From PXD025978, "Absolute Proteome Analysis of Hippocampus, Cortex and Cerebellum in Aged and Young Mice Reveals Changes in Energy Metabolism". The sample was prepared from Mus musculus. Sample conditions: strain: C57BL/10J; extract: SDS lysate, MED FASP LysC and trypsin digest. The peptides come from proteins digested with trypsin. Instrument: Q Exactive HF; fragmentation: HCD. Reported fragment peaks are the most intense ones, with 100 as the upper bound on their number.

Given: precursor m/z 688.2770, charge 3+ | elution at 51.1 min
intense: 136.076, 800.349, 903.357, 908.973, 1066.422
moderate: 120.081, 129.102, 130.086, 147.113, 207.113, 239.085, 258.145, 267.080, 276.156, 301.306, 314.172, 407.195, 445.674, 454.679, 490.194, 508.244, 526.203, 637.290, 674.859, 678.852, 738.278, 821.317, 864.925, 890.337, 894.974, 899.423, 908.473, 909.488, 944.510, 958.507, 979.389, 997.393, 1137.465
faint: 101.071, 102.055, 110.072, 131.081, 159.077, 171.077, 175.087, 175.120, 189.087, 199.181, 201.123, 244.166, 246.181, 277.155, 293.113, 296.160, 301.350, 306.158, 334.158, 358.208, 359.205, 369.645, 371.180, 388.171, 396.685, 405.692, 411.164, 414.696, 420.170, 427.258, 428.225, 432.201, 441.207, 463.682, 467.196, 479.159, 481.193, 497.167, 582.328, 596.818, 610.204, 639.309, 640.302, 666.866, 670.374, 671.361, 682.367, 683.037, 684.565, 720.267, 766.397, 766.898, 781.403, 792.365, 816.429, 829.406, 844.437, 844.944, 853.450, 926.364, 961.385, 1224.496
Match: TTRS(+79.97)PDTSAYCYETMEK [strong, 95%]
Precursor mass error: +1.5 ppm
Share of listed intensity explained: 59%
Backbone bonds with an ion: 13 of 16
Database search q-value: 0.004
From protein: Microtubule-associated protein 1B (Map1b, P14873)
Position in protein: 2027-2043
Measured neutral mass: 2061.809 Da
Order not fixed by the main ion series: T1-R3, P5-D6
Ions assigned:
mz,ion
102.055,imm. E
129.102,y1-H2O+
130.086,y1-NH3+
131.081,internal-SA-CO
136.076,imm. Y
147.113,y1+
159.077,internal-SA
171.077,internal-TS-H2O
189.087,internal-TS
239.085,internal-YC-CO
258.145,y2-H2O+
267.080,internal-YC
276.156,y2+
293.113,internal-YE
359.205,b3+
369.645,b6++
371.180,b7-H3PO4++
407.195,y3+
411.164,b7-H2O++
414.696,b8-H3PO4++
420.170,b7++
428.225,b4-H3PO4+
454.679,b8-H2O++
463.682,b8++
490.194,b9-H2O++
497.167,internal-CYET
508.244,y4+
526.203,b4+
637.290,y5+
640.302,b6-H3PO4+
720.267,b6-H2O+
738.278,b6+
800.349,y6+
821.317,b7-H2O+
899.423,b9-H3PO4+
903.357,y7+
926.364,b8+
979.389,b9-H2O+
997.393,b9+
1066.422,y8+
1137.465,y9+
1224.496,y10+